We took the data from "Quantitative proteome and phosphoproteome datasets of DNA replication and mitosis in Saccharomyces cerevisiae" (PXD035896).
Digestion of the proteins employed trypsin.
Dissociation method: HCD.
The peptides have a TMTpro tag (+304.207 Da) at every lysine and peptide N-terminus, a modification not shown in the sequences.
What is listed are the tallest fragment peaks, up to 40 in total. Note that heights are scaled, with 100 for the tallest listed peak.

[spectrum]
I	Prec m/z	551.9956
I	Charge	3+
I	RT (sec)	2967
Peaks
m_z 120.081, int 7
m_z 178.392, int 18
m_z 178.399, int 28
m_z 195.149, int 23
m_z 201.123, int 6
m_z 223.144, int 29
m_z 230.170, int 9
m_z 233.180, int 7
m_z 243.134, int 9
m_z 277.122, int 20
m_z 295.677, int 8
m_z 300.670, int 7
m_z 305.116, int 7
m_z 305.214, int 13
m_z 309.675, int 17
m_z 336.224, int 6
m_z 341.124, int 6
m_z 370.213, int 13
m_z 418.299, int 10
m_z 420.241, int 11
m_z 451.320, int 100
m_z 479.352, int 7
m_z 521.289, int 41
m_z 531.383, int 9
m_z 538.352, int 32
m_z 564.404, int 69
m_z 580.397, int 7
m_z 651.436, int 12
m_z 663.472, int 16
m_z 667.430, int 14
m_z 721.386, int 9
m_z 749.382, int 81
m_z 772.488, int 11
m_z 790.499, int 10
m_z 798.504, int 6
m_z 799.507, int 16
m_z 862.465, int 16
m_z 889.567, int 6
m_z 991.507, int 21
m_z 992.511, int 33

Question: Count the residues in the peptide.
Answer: Residues: 9.

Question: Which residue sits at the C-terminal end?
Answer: K, that is, lysine.

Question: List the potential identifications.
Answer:
1. DTPMLEVLK (confident, 99%)

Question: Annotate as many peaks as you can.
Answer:
243.134: int(LE)
305.214: whole tag
420.241: b1
451.320: y1
521.289: b2
564.404: y2
663.472: y3
721.386: a4
749.382: b4
862.465: b5
991.507: b6

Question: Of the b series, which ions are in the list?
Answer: b1, b2, b4, b5 and b6.

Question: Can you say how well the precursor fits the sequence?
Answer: The deviation from the calculated m/z of 551.9962 is -1.1 ppm.

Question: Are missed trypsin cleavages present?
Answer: It has none.